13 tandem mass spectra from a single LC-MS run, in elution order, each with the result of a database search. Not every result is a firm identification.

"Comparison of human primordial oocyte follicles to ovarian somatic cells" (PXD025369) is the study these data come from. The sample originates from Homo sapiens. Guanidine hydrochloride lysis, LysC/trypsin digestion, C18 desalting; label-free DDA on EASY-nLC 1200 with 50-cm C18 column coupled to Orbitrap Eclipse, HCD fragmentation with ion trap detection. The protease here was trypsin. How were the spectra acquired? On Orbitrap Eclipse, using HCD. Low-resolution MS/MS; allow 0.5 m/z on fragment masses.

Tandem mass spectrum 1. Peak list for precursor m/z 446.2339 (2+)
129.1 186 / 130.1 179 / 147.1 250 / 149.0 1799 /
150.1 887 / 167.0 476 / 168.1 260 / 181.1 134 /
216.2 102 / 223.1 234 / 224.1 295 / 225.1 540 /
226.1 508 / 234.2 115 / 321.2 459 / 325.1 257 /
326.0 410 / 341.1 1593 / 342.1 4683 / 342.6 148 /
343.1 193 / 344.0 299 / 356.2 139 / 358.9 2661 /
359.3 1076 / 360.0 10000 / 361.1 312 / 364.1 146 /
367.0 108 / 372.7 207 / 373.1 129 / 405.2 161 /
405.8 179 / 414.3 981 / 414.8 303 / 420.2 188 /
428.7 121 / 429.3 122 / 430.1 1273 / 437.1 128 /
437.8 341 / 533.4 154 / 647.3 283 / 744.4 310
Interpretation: M(ox)PNIVSSK
Probability correct: 99%
Ion assignments: b3-NH3 342.1, b3-H2O 341.1, b3 359.3, y3 321.2, y7 744.4, y6 647.3, y1 147.1, y7^2 372.7, y2 234.2

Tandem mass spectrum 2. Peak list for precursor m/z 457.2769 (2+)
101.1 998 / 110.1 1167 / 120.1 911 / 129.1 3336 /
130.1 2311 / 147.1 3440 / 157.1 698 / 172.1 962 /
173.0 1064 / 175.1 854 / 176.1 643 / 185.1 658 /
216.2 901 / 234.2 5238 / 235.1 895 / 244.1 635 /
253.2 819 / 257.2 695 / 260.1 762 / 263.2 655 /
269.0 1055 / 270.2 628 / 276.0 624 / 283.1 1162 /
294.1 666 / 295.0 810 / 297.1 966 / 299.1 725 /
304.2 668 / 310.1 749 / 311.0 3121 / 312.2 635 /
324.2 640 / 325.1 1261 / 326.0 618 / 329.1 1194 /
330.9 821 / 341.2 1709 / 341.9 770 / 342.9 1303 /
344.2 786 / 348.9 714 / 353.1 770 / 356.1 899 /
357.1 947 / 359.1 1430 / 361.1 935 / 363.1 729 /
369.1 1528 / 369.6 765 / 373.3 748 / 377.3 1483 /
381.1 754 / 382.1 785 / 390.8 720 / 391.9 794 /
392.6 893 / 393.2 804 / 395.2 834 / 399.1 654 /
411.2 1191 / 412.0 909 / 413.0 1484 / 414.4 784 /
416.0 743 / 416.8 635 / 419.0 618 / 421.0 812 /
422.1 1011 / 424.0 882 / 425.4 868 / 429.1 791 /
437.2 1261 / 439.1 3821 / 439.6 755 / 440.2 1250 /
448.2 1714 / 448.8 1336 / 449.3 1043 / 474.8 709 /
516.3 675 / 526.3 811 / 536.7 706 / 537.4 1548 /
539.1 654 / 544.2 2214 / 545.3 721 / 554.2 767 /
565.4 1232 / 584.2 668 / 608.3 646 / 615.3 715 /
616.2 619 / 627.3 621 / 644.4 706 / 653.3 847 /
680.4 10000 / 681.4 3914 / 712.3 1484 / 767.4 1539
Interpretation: LRVPVDSK
Probability correct: 99%
Ion assignments: b6 680.4, y2 234.2, b6 M+1 681.4, y1 147.1, y1-H2O 129.1, a3 341.2, b7 767.4, b3 369.1, b5 565.4, b2-NH3 253.2, y6 644.4, y6-NH3 627.3

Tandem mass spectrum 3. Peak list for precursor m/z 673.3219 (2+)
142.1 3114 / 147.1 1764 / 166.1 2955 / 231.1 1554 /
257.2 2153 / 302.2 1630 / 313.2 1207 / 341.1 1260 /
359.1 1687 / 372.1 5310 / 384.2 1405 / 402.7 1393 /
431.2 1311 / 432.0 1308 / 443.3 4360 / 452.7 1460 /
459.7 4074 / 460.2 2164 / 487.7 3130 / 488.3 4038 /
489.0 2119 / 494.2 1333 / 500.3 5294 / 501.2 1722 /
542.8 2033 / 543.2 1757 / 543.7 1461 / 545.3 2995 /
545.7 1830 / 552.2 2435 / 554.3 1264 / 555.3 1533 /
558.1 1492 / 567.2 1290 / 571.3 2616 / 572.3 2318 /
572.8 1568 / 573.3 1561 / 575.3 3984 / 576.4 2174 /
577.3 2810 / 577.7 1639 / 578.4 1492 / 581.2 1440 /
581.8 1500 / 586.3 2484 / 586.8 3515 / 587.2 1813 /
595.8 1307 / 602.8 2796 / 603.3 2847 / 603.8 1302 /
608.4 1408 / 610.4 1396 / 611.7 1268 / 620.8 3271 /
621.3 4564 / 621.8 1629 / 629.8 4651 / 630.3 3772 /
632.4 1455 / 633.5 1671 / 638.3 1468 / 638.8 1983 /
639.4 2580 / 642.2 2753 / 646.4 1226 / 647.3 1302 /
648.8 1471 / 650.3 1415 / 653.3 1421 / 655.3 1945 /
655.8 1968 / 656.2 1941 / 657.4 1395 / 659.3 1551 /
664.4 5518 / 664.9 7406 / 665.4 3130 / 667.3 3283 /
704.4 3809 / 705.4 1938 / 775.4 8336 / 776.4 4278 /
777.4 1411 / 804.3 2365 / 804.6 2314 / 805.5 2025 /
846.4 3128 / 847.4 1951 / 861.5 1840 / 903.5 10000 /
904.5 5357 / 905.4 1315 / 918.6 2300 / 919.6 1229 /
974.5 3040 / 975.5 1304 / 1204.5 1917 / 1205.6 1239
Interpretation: (ac)-VDDAGAAESQRGK
Probability correct: 99%
Ion assignments: y9 903.5, y7 775.4, p-H2O^2 664.4, y9 M+1 904.5, b3 372.1, b5 500.3, b4 443.3, y7 M+1 776.4, y4 488.3, y5 575.3, y6 704.4, y10^2 487.7, y8 846.4, b1 142.1, y10 974.5, y11^2 545.3, y12^2 602.8, b7 642.2, b6 571.3, b2 257.2, y8 M+1 847.4, y6 M+1 705.4, y12 1204.5, y1 147.1, b5 M+1 501.2, y10 M+1 975.5, y12 M+1 1205.6

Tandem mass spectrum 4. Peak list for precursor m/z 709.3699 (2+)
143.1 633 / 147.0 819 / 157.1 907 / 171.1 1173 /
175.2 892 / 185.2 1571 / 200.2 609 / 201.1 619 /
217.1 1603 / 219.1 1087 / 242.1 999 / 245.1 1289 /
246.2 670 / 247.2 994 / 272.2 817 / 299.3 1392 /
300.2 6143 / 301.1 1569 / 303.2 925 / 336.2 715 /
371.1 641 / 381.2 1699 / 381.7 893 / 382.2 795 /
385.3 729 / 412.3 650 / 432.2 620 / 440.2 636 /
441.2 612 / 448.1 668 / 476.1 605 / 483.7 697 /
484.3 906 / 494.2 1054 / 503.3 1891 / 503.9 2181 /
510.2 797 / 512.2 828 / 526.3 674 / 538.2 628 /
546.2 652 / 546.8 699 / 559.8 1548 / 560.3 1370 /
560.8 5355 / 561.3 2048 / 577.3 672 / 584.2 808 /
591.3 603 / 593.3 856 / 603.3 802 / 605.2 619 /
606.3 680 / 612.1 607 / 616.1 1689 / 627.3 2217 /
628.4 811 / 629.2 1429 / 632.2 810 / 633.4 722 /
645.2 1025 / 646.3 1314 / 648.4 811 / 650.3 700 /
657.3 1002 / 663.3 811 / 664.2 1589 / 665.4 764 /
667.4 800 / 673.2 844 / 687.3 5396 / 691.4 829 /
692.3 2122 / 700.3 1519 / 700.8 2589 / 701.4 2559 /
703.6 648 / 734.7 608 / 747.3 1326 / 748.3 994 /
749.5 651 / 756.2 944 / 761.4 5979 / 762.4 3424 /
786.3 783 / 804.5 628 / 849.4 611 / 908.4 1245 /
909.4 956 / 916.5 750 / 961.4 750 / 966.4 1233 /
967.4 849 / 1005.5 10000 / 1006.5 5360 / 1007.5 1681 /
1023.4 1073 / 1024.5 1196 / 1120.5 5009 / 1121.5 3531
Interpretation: ALDLPFPSHHQR
Probability correct: 99%
Ion assignments: y8 1005.5, b3 300.2, y6 761.4, y8 M+1 1006.5, y6 M+1 762.4, y8^2 503.3, y6^2 381.2, y5 664.2, b2 185.2, y9^2 559.8, p-H2O^2 700.3, y4-NH3 560.3, y5-H2O 646.3, y7 908.4, b6 657.3, y2 303.2, y1-H2O or a2 157.1, y1 175.2, a3 272.2, b5 510.2, y5 M+1 665.4, a4 385.3, y4 577.3, y3 440.2

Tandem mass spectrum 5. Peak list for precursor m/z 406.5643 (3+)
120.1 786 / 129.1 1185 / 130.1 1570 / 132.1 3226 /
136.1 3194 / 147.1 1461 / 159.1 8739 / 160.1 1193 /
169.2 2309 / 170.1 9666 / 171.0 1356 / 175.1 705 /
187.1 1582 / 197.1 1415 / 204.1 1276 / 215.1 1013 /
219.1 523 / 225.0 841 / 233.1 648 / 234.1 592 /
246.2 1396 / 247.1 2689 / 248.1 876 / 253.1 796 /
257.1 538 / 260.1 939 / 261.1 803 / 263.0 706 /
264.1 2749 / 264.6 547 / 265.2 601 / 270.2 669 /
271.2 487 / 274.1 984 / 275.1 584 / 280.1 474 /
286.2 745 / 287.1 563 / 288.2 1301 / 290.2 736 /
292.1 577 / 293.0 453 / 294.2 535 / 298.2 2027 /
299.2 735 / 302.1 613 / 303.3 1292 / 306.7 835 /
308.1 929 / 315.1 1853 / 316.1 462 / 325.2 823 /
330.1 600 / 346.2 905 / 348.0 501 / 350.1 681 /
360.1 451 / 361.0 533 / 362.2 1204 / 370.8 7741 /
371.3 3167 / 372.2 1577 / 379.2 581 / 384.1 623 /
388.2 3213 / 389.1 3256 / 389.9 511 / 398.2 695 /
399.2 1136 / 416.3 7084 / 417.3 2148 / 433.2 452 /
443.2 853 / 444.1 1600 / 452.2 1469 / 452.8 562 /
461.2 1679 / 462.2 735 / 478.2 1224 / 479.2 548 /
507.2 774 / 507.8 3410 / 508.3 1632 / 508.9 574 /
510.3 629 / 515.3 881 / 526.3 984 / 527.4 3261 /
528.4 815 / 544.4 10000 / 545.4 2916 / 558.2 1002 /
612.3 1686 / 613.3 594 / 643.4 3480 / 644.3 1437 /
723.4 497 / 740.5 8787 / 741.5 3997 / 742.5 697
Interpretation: WQYPVQIRK
Probability correct: 99%
Ion assignments: y4 544.4, y6 740.5, imm W 159.1, y6^2 370.8, y3 416.3, y6 M+1 741.5, y5 643.4, imm Y 136.1, y4 M+1 545.4, y3 M+1 417.3, b2-NH3 298.2, b2 315.1, b3-NH3 461.2, y1-NH3 130.1, y7^2 452.2, y1 147.1, y5 M+1 644.3, b4^2 288.2, y2 303.3, b3 478.2, y1-H2O 129.1, y2-NH3 286.2

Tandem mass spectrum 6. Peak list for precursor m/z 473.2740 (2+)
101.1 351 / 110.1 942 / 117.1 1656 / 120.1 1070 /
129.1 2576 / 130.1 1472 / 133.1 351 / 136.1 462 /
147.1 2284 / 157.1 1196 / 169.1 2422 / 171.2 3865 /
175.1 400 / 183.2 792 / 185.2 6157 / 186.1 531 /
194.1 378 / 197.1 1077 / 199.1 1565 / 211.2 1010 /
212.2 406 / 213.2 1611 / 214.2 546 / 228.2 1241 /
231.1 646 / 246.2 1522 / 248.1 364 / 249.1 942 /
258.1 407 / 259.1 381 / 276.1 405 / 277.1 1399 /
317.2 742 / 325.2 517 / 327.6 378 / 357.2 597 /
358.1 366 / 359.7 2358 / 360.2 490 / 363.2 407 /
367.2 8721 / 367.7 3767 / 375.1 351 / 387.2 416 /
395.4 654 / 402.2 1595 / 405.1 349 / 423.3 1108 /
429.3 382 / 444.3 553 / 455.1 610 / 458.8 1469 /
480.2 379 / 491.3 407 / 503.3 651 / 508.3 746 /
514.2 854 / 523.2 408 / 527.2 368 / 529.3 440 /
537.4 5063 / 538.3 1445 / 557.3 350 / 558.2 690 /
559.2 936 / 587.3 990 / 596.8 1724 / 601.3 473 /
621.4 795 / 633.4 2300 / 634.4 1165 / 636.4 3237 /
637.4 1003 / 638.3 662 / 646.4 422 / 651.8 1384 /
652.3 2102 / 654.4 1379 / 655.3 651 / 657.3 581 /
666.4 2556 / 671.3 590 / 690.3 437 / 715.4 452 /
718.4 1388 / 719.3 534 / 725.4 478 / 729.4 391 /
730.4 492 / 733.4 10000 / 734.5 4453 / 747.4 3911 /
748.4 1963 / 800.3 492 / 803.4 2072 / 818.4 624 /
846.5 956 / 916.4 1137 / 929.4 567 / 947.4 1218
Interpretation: none found

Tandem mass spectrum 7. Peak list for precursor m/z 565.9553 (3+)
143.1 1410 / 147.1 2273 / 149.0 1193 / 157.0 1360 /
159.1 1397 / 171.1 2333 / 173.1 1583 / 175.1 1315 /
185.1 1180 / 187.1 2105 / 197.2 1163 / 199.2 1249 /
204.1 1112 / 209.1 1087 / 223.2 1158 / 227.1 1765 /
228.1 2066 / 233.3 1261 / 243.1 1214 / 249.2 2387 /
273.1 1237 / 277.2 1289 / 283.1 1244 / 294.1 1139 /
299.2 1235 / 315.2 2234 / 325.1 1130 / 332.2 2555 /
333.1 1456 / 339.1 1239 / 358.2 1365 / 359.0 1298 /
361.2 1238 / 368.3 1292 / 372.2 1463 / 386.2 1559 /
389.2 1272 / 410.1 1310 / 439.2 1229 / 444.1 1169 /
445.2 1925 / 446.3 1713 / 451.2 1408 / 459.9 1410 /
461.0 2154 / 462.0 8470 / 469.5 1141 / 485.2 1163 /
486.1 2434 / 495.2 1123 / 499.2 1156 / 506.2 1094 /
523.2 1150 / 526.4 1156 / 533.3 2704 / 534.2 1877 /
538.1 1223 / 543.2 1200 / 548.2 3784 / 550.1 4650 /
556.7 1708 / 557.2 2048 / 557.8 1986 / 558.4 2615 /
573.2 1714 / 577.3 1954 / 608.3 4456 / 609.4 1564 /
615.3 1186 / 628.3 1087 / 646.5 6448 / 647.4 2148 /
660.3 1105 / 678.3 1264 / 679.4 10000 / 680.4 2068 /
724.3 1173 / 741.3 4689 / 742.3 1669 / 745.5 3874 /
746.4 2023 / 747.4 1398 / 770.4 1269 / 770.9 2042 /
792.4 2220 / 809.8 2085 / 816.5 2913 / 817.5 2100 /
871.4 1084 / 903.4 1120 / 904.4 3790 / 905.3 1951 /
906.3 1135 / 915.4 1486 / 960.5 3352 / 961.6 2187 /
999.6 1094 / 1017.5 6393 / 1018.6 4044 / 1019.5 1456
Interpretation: AYHNSPAYLAYINAK
Probability correct: 98%
Ion assignments: y6 679.4, b9 1017.5, b7 741.3, y5 608.3, b9 M+1 1018.6, b8 904.4, y3 332.2, y1 147.1, y3-NH3 315.2, y7 792.4, y6 M+1 680.4, b8 M+1 905.3, b5 573.2, b7 M+1 742.3, y5 M+1 609.4, b3 372.2

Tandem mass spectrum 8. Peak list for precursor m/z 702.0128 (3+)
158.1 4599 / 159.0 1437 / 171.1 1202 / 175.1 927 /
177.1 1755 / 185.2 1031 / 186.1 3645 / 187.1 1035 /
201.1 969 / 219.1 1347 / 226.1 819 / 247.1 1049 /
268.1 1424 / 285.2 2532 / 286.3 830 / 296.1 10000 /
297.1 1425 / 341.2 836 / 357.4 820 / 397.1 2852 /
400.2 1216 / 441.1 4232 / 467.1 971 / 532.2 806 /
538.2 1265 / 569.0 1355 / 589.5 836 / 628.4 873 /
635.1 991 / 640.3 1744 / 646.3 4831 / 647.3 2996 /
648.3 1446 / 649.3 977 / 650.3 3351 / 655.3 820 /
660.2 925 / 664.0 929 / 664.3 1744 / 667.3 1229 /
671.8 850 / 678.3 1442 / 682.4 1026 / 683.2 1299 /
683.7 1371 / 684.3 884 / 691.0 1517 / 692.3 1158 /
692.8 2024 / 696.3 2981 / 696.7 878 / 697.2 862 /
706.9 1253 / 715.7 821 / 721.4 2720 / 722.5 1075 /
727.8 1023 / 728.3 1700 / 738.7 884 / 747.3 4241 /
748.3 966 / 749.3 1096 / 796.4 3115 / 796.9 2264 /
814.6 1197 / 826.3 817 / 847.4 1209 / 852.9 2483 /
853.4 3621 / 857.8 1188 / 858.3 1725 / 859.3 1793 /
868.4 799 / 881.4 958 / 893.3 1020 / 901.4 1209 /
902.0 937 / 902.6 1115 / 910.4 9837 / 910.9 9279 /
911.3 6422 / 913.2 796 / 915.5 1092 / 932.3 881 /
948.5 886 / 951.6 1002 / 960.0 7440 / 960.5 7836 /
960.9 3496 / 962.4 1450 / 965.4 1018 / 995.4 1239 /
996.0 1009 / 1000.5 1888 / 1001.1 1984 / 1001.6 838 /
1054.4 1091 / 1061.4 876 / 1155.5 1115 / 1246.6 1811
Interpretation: NAVDLVYRAEDHAAEFQR
Probability correct: 99%
Ion assignments: y15^2 910.4, y16^2 960.5, a2 158.1, y12^2 747.3, b2 186.1, y14^2 853.4, y5 650.3, y13^2 796.4, p-H2O^3 696.3, y6 721.4, b3 285.2, b11 1246.6, y7 858.3, b3-NH3 268.1, b4 400.2, b16^2 or y15-H2O^2 901.4, b12^2 692.3, y6 M+1 722.5, b13^2 727.8, b17^2 965.4, y1 175.1, b8-H2O 913.2

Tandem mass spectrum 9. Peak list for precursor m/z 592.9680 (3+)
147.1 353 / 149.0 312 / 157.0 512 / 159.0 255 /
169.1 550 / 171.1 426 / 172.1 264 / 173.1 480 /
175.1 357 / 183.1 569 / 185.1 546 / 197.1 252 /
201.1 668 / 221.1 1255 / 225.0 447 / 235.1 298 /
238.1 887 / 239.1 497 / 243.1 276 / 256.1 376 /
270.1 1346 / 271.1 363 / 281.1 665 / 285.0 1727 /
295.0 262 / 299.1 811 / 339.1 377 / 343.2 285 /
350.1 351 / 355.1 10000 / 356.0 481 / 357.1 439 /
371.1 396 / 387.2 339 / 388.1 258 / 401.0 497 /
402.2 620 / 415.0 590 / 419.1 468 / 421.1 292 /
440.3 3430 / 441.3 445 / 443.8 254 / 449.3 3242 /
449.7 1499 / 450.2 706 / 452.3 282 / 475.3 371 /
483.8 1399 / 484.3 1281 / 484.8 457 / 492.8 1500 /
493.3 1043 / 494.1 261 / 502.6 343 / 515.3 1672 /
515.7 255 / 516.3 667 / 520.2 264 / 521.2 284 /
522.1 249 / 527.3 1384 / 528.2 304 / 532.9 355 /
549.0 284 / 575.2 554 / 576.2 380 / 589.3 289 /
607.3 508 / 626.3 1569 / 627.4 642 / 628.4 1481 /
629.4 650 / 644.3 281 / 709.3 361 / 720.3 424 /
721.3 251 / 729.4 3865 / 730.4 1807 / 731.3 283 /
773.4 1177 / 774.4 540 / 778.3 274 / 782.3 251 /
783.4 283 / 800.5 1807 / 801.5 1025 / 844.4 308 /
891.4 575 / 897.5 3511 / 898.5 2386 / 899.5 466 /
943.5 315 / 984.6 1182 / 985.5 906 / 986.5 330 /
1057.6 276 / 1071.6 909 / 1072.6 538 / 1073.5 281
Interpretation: VASM(ox)DSIGNLM(ox)VSPPVK
Probability correct: 90%
Ion assignments: y4 440.3, y6 626.3, y5 527.3, y7 773.4, y6 M+1 627.4, b9 891.4, y7 M+1 774.4, b6 607.3, y4 M+1 441.3, b2 171.1, b7 720.3, y1 147.1, y5 M+1 528.2, y3 343.2, y10 1057.6, b5 520.2, b7 M+1 721.3

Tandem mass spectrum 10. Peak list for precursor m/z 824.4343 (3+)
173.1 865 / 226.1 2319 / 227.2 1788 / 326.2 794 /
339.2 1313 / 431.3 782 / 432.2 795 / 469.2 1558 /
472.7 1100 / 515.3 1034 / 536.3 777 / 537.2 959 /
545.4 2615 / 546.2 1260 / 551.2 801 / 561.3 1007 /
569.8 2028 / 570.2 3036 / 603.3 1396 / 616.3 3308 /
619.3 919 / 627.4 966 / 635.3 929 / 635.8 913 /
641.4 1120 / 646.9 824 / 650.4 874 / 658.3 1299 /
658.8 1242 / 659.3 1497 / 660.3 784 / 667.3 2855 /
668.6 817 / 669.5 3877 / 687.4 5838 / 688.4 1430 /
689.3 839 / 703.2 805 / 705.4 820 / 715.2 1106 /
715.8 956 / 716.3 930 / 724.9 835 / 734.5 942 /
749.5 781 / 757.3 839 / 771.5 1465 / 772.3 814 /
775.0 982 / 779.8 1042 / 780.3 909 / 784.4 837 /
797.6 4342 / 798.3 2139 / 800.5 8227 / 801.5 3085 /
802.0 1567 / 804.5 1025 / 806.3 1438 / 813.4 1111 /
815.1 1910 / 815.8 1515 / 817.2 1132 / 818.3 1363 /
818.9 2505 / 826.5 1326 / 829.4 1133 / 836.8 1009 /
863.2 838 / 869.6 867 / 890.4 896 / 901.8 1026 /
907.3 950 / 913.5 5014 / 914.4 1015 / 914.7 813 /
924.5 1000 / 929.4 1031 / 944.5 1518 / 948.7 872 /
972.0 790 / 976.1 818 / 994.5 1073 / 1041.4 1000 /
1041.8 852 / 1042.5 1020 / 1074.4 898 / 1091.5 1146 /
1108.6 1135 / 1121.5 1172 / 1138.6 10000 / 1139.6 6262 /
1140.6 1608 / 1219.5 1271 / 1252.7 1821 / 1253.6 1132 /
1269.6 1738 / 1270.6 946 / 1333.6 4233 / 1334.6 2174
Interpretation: ARQLTVQM(ox)M(ox)QNPQILAALQER
Probability correct: 99%
Ion assignments: y10 1138.6, y7 800.5, y10 M+1 1139.6, y6 687.4, y8 913.5, b7 797.6, b11 1333.6, b6 669.5, y5 616.3, y7 M+1 801.5, b11^2 667.3, y4 545.4, b11 M+1 1334.6, y10^2 569.8, y11 1252.7, b4 469.2, b8 944.5, y6 M+1 688.4, b3-NH3 339.2, b10 1219.5, b9 1091.5, y11 M+1 1253.6, b8^2 472.7, b13^2 779.8, y15^2 901.8, y8 M+1 914.4, y9 1041.4, b12^2 715.8, b9-NH3 1074.4, y3 432.2, b6-H2O^2 326.2

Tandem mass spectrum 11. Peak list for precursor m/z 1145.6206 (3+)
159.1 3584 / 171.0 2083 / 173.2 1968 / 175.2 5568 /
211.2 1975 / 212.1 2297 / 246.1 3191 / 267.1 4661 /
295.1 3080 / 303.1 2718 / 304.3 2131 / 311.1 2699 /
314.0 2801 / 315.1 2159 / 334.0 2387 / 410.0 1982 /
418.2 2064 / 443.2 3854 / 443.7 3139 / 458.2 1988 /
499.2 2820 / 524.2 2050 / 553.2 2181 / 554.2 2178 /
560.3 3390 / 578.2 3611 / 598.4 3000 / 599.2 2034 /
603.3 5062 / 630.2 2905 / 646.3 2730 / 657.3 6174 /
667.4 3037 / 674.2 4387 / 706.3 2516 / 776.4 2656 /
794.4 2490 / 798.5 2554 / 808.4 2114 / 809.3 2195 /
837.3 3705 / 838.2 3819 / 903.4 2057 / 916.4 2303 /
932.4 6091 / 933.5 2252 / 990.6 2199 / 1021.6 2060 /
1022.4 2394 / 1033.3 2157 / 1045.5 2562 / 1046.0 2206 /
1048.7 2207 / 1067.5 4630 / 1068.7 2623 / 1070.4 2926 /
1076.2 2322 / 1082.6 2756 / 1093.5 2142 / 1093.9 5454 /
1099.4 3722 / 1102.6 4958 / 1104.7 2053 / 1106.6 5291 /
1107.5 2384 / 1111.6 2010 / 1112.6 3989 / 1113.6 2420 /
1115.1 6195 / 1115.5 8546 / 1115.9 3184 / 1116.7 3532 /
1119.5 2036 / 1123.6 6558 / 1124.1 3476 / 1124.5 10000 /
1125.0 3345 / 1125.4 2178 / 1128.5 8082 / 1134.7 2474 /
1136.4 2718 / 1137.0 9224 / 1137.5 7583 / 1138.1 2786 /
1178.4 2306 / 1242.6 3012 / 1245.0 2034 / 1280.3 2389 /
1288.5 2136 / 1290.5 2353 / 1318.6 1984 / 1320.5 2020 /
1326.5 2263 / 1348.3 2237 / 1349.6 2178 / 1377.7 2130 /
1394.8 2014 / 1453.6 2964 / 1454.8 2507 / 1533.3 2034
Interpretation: no peptide assigned

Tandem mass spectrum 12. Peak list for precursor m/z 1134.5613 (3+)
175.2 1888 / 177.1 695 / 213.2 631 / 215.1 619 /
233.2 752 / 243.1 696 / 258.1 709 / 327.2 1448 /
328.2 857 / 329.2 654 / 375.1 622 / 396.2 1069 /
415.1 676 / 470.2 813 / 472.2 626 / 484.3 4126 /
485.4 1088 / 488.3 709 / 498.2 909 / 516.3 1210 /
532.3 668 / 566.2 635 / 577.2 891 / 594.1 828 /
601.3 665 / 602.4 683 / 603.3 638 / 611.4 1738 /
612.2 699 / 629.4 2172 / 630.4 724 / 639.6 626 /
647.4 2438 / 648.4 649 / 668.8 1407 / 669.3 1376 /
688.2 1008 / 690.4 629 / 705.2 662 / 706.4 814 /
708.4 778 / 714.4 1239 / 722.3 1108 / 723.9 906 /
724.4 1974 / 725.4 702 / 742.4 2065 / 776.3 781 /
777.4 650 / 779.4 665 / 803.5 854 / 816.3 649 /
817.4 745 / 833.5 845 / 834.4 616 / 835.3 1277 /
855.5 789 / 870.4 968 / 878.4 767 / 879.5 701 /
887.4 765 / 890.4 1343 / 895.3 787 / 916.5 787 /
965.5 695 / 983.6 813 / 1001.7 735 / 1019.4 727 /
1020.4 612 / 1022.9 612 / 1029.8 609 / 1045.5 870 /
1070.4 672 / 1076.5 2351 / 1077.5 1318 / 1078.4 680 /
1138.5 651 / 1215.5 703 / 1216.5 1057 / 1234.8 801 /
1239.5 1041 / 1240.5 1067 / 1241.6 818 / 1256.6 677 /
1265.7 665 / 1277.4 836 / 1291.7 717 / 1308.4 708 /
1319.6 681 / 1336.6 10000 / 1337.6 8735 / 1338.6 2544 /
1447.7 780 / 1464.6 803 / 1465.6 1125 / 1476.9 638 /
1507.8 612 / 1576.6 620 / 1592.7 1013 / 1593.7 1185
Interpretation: LGPFTLILQSYPDNSYQQPYGENEYPLVR
Probability correct: 99%
Ion assignments: y11 1336.6, y11 M+1 1337.6, y4 484.3, y5 647.4, y9 1076.5, b6 629.4, b7 742.4, b7-H2O 724.4, y1 175.2, b6-H2O 611.4, y11^2 668.8, y7 890.4, y9 M+1 1077.5, a7 714.4, b5 516.3, y13 M+1 1593.7, y4 M+1 485.4, y10 1239.5, y13 1592.7, b5-H2O 498.2, b9 983.6, y12 1464.6, b8 855.5, y6 776.3, y12-NH3 1447.7, y14^2 878.4, y8 1019.4, a5 488.3, b7-H2O M+1 725.4, b6-H2O M+1 612.2, b9-H2O 965.5, y11-NH3 1319.6, b22^2 1256.6, b4 415.1, y5 M+1 648.4

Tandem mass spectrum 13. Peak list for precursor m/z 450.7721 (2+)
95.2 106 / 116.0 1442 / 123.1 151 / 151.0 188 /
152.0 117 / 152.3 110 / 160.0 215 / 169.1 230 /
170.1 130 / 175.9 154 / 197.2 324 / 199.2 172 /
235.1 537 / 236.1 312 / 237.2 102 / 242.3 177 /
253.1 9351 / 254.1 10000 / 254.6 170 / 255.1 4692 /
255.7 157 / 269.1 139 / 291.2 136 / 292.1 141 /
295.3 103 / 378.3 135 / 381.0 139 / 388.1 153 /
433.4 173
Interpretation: none found